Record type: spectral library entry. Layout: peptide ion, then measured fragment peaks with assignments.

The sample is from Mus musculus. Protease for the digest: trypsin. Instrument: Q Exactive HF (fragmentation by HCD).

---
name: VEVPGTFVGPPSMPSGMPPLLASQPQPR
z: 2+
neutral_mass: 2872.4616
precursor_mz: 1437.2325
mz: [1575.826, 1203.679, 2045.026, 994.507, 1988.008, 497.282, 502.264, 730.372, 712.365, 403.196, 783.412, 272.170, 256.128, 1890.954, 385.186, 474.270, 229.116, 375.202, 238.117, 1706.855, 2144.091, 1891.932, 559.292, 541.269, 971.463, 484.250, 1391.739, 829.441, 953.443, 470.203, 896.484, 1343.605, 1106.628, 1023.015, 785.323, 413.183, 304.977, 155.081, 1793.889, 1273.634, 842.348, 583.309, 2146.064, 787.388, 886.459, 452.196, 601.328, 420.222, 625.336, 255.144, 1298.641, 613.293, 1334.715, 811.423, 475.263, 2027.982, 631.310, 175.084, 1478.749, 1558.766, 282.142, 328.185, 133.736, 654.288]
intensity: [999, 935, 561, 415, 380, 362, 310, 254, 245, 244, 178, 170, 168, 159, 147, 146, 141, 137, 131, 126, 123, 120, 118, 117, 110, 108, 108, 102, 102, 102, 90, 85, 82, 81, 81, 80, 77, 75, 68, 68, 68, 66, 66, 65, 61, 39, 38, 37, 37, 35, 35, 35, 33, 33, 32, 32, 32, 31, 31, 31, 30, 30, 30, 29]
annotation: ["y15", "y11", "y20", "y19(2+)", "y19", "y4", "internal PGTFV", "b7", "y6", "internal PGTF", "y7", "y2", "internal PGT", "y18", null, null, "b2", null, "internal PGT-H2O", "y16", "y21", null, null, null, null, null, "y13", "b8", null, "internal PSGMP", "y8", null, "y10", "y20(2+)", null, "internal PPSM", null, "internal PG", "y17", "y25(2+)", null, "b6", null, null, "b9", null, null, null, "y5", "y2-NH3", "b13", null, "y12", "b8-H2O", null, "y20-NH3", null, null, "y14", null, "internal PPS", "b3", null, null]
Chance of being right: 0.99

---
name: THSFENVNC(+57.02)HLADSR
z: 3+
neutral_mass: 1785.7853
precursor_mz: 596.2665
mz: [262.150, 129.102, 239.114, 157.097, 949.463, 205.100, 136.075, 175.119, 131.118, 195.088, 735.372, 147.112, 242.150, 120.081, 948.467, 734.367, 561.298, 167.093, 207.112, 687.401, 972.430, 234.144, 482.306, 448.216, 929.509, 130.086, 244.093, 357.175, 244.165, 225.123, 1211.666, 834.425, 173.128, 166.061, 222.087, 235.108, 327.166, 248.160, 233.095, 530.258, 216.135, 546.784, 698.352, 758.438, 201.123, 402.245, 833.435, 1060.496, 648.333, 349.171, 647.330, 716.312, 858.386, 462.255, 169.133, 122.071, 187.108, 789.388, 197.128, 369.223, 133.043, 272.172, 225.098, 186.124]
intensity: [999, 845, 571, 554, 508, 389, 365, 323, 310, 298, 277, 269, 268, 236, 235, 231, 223, 218, 216, 214, 212, 204, 193, 192, 189, 179, 169, 167, 154, 154, 146, 145, 135, 121, 113, 110, 107, 107, 107, 106, 105, 103, 103, 102, 101, 100, 99, 97, 96, 95, 94, 85, 83, 82, 82, 81, 80, 75, 74, 74, 74, 73, 73, 71]
annotation: ["y2", null, "b2", null, null, null, null, "y1", null, null, null, null, null, "imm. F", null, null, "y5", null, null, null, "y8", null, null, "y4", null, null, null, null, null, null, null, null, null, null, null, null, null, null, null, null, null, null, "y6", null, null, null, null, null, null, null, null, null, "y7", null, null, null, null, null, null, null, "imm. C(cam)", null, null, null]
Chance of being right: 0.99

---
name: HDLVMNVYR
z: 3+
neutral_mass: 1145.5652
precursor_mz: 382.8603
mz: [253.092, 348.165, 366.176, 338.181, 175.118, 551.292, 120.081, 465.244, 437.249, 534.265, 136.075, 129.102, 147.112, 665.302, 321.154, 158.092, 130.086, 233.164, 186.123, 650.346, 503.279, 206.091, 141.102, 169.096, 246.180, 244.092, 181.108, 653.301, 682.330, 467.224, 562.260, 235.082, 260.197, 332.159, 232.111, 214.119, 183.124, 300.137, 199.180, 454.210, 463.197, 525.248, 133.043, 480.189, 524.245, 259.123, 453.208, 185.164, 320.170, 391.160, 235.145, 197.091, 222.695, 234.106, 173.128, 447.237, 201.122, 171.149, 136.086, 219.128, 213.064, 596.282, 183.149, 304.979]
intensity: [999, 731, 725, 620, 581, 498, 498, 491, 435, 303, 300, 273, 267, 212, 186, 161, 157, 141, 140, 133, 119, 114, 110, 90, 88, 86, 85, 75, 75, 74, 73, 67, 66, 65, 64, 63, 61, 58, 56, 55, 55, 55, 54, 54, 54, 53, 51, 51, 51, 50, 47, 46, 41, 31, 30, 30, 28, 27, 27, 26, 24, 24, 23, 22]
annotation: ["b2", "b3-H2O", "b3", "y2", "y1", "y4", null, "b4", "y3", "y4-NH3", "imm. Y", null, null, "y5-NH3", "y2-NH3", "y1-NH3", null, null, "internal NV-CO", null, null, null, null, null, null, null, null, null, "y5", null, null, "b2-H2O", null, null, null, "internal NV", null, null, null, null, null, null, null, null, null, null, null, null, "y2-H2O", null, null, null, null, null, null, "b4-H2O", null, null, null, "y3(2+)", null, "b5", null, null]
Chance of being right: 0.99

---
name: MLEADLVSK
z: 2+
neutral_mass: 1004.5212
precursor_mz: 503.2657
mz: [217.136, 172.115, 761.401, 234.144, 316.113, 429.196, 632.360, 333.212, 245.131, 874.487, 298.102, 300.155, 446.296, 401.202, 147.113, 411.185, 129.102, 288.202, 743.387, 383.192, 243.132, 120.081, 561.324, 187.108, 229.118, 215.139, 528.265, 533.264, 216.134, 201.123, 793.417, 500.271, 130.086, 542.278, 328.187, 399.223, 143.118, 175.118, 233.164, 274.186, 219.132, 514.288, 215.102, 124.112, 374.171, 304.956, 371.228, 169.134, 185.164, 486.254, 510.251]
intensity: [999, 440, 313, 262, 177, 161, 143, 135, 123, 105, 95, 83, 80, 77, 75, 74, 69, 64, 61, 61, 61, 57, 55, 54, 51, 51, 48, 47, 42, 34, 31, 29, 29, 28, 26, 25, 24, 23, 21, 13, 12, 12, 12, 12, 12, 11, 11, 11, 11, 10, 10]
annotation: ["a2", null, "y7", "y2", "internal EAD", "internal LEAD", "y6", "y3", "b2", "y8", "internal EAD-H2O", "internal ADL", "y4", null, "y1", null, "y1-H2O", null, "y7-H2O", null, "internal LE", null, "y5", "internal VS", "internal DL", "y4-NH3(2+)", null, null, "y2-H2O", "internal DL-CO", null, null, "y1-NH3", null, "internal DLV", "internal ADLV", null, null, null, null, null, null, null, null, "b3", null, null, null, null, null, null]
Chance of being right: 0.99

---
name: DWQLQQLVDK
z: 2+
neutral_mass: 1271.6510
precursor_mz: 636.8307
mz: [274.118, 302.113, 262.139, 843.494, 143.045, 129.102, 147.112, 132.081, 370.208, 284.102, 130.065, 353.180, 120.081, 361.206, 954.523, 474.292, 187.087, 175.119, 730.410, 430.171, 159.091, 242.149, 481.237, 971.550, 713.379, 130.086, 602.347, 170.060, 585.322, 589.301, 961.470, 136.076, 263.139, 256.109, 197.128, 461.248, 257.123, 319.139, 477.272, 215.138, 594.321, 240.097, 584.321, 226.118, 244.129, 143.118, 214.154, 201.123, 225.122, 169.076, 322.185, 352.196, 222.412, 229.118, 483.289, 243.133, 129.066, 712.395, 325.185, 217.135, 243.097, 171.112, 261.156, 341.217]
intensity: [999, 415, 379, 356, 320, 298, 286, 274, 272, 249, 235, 227, 225, 218, 218, 214, 207, 207, 203, 193, 188, 166, 165, 163, 159, 152, 151, 134, 131, 115, 115, 112, 111, 110, 110, 104, 100, 97, 96, 95, 93, 89, 85, 85, 78, 75, 74, 72, 70, 70, 66, 64, 63, 63, 63, 62, 59, 58, 57, 57, 55, 55, 54, 45]
annotation: ["a2", "b2", "y2", "y7", null, "y1-H2O", "y1", null, "internal QLQ", "b2-H2O", null, null, null, "y3", "y8-NH3", "y4", null, null, "y6", "b3", "imm. W", "internal QL", null, "y8", "y6-NH3", "y1-NH3", "y5", null, "y5-NH3", null, null, null, null, null, null, null, "internal QQ", null, "y8-H2O(2+)", null, null, null, null, null, "y2-H2O", null, "internal QL-CO", null, null, null, null, null, null, null, "internal LQQL", null, null, "y6-H2O", null, null, null, null, null, "internal QLV"]
Chance of being right: 0.99